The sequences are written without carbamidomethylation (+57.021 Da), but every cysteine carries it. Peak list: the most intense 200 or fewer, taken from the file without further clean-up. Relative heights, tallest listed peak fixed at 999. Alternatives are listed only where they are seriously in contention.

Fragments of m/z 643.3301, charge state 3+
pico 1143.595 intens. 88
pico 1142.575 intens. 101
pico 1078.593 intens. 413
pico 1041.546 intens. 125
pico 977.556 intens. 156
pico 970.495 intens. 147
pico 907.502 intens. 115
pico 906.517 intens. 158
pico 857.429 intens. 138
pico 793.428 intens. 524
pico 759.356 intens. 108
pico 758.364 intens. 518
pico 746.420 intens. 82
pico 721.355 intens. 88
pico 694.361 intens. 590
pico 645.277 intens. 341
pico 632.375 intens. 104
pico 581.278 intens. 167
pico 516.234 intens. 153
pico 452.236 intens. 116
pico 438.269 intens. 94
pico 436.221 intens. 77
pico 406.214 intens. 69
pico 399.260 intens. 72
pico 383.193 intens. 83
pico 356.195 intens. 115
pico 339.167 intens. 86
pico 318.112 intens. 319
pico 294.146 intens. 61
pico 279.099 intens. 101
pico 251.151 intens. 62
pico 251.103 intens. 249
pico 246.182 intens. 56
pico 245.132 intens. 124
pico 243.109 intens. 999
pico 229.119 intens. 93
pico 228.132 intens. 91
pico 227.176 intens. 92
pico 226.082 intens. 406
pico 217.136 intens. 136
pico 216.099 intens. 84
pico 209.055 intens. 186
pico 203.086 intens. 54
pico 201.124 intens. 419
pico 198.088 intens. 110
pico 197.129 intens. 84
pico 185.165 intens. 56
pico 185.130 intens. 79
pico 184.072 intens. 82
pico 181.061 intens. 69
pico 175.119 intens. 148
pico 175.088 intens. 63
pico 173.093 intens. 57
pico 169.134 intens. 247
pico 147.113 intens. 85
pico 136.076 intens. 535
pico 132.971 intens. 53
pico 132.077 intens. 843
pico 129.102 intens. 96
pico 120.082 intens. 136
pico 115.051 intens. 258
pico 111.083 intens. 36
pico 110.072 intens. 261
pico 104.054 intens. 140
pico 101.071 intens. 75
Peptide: NQIMADITALVIEGM[Oxidation]HR - 99%
Modifications: oxidation on M15
Elemental formula: C81H138N24O26S2
Cleavages seen: 8 of 16
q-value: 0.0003
Source protein: Late competence development protein ComFB (TPE_2529, S6A514)
Neutral mass: 1926.968 Da
Residues the ladder does not order: N1-Q2, M4-T8, A9-L10, G14-H16
Assignments: imm Q (101.071), imm M (104.054), imm H (110.072), y1 (175.119), b2-NH3 (226.082), b2 (243.109), int. MAD (318.112), b3-NH3 (339.167), b3 (356.195), int. ITAL (399.260), y4-CH4SO (452.236), y4 (516.234), y5-CH4SO (581.278), y5 (645.277), y6-CH4SO (694.361), y6 (758.364), y7-CH4SO (793.428), y7 (857.429), y8-CH4SO (906.517), y9-CH4SO (977.556), y9 (1041.546), y10-CH4SO (1078.593)

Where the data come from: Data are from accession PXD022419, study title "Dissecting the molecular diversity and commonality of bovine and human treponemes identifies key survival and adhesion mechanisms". Sample conditions: organism: Treponema pedis; material: cell pellet. The digesting enzyme was trypsin. Analysis was carried out on Q Exactive.